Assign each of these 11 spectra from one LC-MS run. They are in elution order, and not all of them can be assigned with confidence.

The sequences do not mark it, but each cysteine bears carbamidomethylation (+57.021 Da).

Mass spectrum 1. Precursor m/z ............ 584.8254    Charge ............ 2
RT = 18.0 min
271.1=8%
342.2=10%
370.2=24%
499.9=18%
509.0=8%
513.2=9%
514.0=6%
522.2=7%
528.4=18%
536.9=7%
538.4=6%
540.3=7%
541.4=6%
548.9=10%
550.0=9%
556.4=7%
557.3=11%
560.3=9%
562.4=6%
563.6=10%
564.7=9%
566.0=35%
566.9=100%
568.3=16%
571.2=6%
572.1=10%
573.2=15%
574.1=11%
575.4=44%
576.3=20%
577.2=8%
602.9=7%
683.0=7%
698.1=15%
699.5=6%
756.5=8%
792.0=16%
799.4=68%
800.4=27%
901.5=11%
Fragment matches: 560.3 -> y6, 799.4 -> y9 +PAA, 499.9 -> y12(2+) +AGA, 370.2 -> b5, 538.4 -> b7 +PA, 271.1 -> a4, 342.2 -> a5, 575.4 -> p-H2O(2+), 800.4 -> y9 iso1
First choice: VAAGAPAATAGGVR
Confidence: 0.55

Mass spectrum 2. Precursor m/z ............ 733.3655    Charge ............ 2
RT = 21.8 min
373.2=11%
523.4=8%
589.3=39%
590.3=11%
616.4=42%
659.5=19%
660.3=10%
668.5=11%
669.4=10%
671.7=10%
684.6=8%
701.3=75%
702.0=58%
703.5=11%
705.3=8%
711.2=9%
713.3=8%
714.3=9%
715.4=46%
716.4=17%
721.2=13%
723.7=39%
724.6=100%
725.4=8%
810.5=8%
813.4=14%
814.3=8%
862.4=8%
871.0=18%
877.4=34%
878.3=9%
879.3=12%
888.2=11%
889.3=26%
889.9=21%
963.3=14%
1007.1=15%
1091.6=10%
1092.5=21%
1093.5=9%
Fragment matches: no ion series assigned
First choice: unassigned

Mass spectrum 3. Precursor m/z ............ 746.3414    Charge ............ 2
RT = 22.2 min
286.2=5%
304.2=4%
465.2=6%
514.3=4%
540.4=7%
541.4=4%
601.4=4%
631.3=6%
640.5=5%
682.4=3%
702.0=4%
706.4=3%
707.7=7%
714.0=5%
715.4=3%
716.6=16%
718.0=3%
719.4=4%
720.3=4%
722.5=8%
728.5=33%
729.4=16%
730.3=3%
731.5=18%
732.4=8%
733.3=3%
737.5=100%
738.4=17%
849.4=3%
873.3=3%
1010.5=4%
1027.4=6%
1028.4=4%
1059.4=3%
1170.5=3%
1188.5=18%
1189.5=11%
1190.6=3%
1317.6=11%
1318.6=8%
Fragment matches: no ion series assigned
First choice: unknown

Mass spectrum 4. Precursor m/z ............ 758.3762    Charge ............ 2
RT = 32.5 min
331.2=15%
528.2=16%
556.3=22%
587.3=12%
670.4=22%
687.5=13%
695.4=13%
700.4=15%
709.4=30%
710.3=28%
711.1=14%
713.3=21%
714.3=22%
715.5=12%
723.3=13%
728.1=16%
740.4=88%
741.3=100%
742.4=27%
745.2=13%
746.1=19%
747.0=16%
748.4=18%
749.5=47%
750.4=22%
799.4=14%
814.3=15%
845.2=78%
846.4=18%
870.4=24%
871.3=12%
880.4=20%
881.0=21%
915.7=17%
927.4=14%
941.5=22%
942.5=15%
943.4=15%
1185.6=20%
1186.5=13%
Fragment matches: 331.2 -> y3 +PSK, 556.3 -> y5 +PQ, 670.4 -> y6 +N, 799.4 -> y7 +E, 870.4 -> y8 +A, 941.5 -> y9 +A, 846.4 -> b8, 1185.6 -> b11 +NPQ, 700.4 -> b7-NH3, 943.4 -> b9-NH3, 749.5 -> p-H2O(2+), 871.3 -> y8 iso1, 1186.5 -> b11 iso1
First choice: AFDQLAAENPQPSK
Confidence: 0.98
Precursor error: +0.9 ppm
Bonds covered: 6 of 13
From protein: Histone RNA hairpin-binding protein RNA-binding domain-containing protein (CHLRE_06g286800v5, A0A2K3DQ57)
Residues: 187-200

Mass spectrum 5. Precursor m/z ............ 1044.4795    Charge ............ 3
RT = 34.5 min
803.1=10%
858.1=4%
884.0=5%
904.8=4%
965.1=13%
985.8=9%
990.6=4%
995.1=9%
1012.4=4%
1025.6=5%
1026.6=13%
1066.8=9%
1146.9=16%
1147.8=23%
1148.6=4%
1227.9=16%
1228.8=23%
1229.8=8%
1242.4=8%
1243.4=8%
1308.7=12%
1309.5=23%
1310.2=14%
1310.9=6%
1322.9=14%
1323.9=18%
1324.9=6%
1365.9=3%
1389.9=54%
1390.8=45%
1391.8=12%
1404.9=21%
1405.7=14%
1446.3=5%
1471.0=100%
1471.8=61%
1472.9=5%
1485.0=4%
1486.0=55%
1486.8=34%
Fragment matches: no ion series assigned
First choice: unidentified

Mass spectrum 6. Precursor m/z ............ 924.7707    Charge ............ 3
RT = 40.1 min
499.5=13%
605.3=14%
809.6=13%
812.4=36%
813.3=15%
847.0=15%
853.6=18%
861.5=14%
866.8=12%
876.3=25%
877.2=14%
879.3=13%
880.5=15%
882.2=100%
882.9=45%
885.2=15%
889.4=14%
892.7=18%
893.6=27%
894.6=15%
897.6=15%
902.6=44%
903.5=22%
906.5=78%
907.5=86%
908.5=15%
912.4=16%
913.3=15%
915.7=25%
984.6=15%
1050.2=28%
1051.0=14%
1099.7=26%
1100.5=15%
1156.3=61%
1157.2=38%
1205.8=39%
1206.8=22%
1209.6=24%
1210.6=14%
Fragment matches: no ion series assigned
First choice: unassigned

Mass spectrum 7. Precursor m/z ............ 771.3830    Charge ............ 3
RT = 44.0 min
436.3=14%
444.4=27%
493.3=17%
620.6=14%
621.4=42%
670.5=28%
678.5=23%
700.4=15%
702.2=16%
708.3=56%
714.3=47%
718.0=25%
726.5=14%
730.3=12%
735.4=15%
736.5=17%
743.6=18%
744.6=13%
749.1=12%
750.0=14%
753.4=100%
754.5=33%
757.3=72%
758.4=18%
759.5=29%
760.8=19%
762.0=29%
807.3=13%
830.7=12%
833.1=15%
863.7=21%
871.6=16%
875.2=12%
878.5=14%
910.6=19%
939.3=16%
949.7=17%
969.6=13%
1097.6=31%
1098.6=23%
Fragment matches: 436.3 -> y4, 493.3 -> y5 +G, 621.4 -> y7 +GA, 678.5 -> y8 +G, 807.3 -> y9 +E, 878.5 -> y10 +A, 949.7 -> y11 +A, 708.3 -> b9, 718.0 -> b19(2+), 753.4 -> b20(2+) +A, 875.2 -> b23(2+) +EGG, 910.6 -> b24(2+) +A, 939.3 -> b25(2+) +G
First choice: TAPPAAAGAAATAAAAAGAAEGGAGSSSR
Confidence: 0.90
Precursor error: +5.1 ppm
Bonds covered: 9 of 28

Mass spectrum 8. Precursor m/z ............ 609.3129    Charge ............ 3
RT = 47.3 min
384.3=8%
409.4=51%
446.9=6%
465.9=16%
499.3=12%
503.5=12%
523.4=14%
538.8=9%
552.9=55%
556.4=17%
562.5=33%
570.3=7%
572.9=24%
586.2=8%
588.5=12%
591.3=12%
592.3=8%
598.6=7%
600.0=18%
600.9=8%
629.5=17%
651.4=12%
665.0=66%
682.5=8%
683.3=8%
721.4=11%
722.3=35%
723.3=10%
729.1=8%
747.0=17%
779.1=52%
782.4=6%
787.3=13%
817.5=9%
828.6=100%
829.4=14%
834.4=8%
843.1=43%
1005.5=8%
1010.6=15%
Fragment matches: no ion series assigned
First choice: unassigned

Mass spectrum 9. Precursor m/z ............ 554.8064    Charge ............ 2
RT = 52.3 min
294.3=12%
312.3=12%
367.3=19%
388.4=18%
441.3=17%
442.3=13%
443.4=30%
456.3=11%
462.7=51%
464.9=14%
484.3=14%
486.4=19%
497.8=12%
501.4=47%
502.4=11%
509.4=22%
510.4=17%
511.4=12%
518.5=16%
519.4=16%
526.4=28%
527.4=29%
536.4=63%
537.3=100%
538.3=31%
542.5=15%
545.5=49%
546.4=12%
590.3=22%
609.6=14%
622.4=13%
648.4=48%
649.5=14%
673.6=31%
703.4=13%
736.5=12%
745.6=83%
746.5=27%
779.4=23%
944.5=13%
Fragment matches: 388.4 -> y4, 501.4 -> y5 +L, 648.4 -> y6 +F, 779.4 -> y7 +M, 484.3 -> y5-NH3, 312.3 -> b3-H2O, 443.4 -> b4-H2O, 590.3 -> b5-H2O, 703.4 -> b6-H2O, 944.5 -> b9-H2O, 545.5 -> p-H2O(2+), 502.4 -> y5 iso1, 649.5 -> y6 iso1
First choice: ESIMFLAGIK
Confidence: 0.90
Precursor error: -1.4 ppm
Bonds covered: 4 of 9
From protein: Centrosomal protein of 104 kDa (CHLRE_10g431150v5, A0A2K3D9W0)
Residues: 570-579

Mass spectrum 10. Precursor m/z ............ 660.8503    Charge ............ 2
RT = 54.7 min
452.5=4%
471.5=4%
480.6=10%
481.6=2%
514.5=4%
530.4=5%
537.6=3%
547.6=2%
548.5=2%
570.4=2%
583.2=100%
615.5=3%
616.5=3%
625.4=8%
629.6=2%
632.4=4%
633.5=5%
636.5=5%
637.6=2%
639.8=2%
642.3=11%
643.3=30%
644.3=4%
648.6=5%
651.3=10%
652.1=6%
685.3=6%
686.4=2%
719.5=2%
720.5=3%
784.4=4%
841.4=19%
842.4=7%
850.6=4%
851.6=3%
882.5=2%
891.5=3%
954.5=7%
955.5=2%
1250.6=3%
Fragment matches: no ion series assigned
First choice: no confident match

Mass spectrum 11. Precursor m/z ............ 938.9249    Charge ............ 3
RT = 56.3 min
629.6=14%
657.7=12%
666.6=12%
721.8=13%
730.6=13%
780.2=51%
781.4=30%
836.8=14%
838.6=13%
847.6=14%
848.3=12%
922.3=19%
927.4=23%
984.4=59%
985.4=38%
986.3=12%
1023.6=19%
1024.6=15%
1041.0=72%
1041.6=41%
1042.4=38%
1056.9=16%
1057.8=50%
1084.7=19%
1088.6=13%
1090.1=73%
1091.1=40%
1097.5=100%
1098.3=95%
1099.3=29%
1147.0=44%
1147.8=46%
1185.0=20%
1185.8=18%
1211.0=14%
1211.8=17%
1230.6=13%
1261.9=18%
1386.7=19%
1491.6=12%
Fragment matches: no ion series assigned
First choice: no confident match

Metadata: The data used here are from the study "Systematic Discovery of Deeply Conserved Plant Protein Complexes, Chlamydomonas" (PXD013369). The biological material was derived from Chlamydomonas reinhardtii. Sample conditions: run type: fraction series; material: whole cells; fraction: 50. Digestion: trypsin. MS/MS fragmentation: CID. Expect fragment mass errors of up to 0.5 m/z.